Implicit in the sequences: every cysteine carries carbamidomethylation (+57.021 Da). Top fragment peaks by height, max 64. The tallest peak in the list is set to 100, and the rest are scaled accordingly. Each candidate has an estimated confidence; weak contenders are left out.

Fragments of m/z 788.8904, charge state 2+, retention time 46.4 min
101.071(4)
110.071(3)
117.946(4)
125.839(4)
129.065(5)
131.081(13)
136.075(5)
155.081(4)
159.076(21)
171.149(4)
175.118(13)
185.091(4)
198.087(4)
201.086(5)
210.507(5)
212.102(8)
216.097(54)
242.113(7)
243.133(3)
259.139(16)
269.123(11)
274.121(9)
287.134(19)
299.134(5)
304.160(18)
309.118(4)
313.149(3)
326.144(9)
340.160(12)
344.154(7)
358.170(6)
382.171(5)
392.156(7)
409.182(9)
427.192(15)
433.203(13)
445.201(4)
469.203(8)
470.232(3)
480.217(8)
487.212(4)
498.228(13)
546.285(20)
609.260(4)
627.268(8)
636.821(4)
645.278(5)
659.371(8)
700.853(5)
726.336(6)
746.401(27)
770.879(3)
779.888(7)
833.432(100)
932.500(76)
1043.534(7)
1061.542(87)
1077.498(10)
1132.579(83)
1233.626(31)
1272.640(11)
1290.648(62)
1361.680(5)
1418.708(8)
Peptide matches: {"SAGAGTAEVSSILEER": 0.99}
Modifications: none
Elemental formula: C64H109N19O27
Calculated mass: 1575.7740 Da
Precursor mass error: -4.9 ppm
Intensity explained: 85%
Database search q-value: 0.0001
Precursor neutral mass: 1575.766 Da
Fragment annotation:
int AG-28 101.071
int AG 129.065
a2 131.081
b2 159.076
y1 175.118
b3-18 198.087
int AE 201.086
b3 216.097
int LE 243.133
a4 259.139
b4-18 269.123
b4 287.134
y2 304.160
b5-18 326.144
b5 344.154
b6-18 427.192
y3 433.203
b6 445.201
b7-18 498.228
y4 546.285
b8-18 627.268
y12-18(2+) 636.821
b8 645.278
y5 659.371
y14-18(2+) 700.853
b9-18 726.336
y6 746.401
parent-18(2+) 779.888
y7 833.432
y8 932.500
y9-18 1043.534
y9 1061.542
y10 1132.579
y11 1233.626
y12-18 1272.640
y12 1290.648
y13 1361.680
y14 1418.708

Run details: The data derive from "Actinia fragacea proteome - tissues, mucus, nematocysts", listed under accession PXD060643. The specimen is from Actinia fragacea. SDT lysis with sonication (tissues homogenised), FASP with trypsin digestion, C18 desalting; nano-LC-MS/MS on PepMap C18 column, Q Exactive HF, positive mode, data-dependent top-15 acquisition. The sample: extract: SDT buffer protein extract, trypsin digest. Digested with trypsin. Data were collected with HCD fragmentation on Q Exactive HF.